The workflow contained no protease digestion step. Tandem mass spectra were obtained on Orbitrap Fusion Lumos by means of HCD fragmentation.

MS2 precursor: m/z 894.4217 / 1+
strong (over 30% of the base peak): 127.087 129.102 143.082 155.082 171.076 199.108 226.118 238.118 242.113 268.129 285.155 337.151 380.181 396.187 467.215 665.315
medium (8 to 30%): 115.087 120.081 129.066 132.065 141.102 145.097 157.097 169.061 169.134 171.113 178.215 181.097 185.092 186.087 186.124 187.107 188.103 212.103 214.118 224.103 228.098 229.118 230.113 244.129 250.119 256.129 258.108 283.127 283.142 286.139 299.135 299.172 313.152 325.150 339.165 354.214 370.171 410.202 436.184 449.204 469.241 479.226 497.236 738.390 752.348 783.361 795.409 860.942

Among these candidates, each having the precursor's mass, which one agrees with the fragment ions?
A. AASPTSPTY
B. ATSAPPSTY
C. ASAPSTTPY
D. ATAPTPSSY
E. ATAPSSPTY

Best fit: A
Ion types: b and y; matched: 7 for A, 2 for B, 3 for C, 1 for D and 4 for E.

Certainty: 0.99
Assigned peaks: a2 (115.087), b2 (143.082), b3 (230.113), y2 (283.127), y3 (380.181), b5-H2O (410.202), y4-H2O (449.204), y4 (467.215), b6-H2O (497.236), y6 (665.315), y7 (752.348)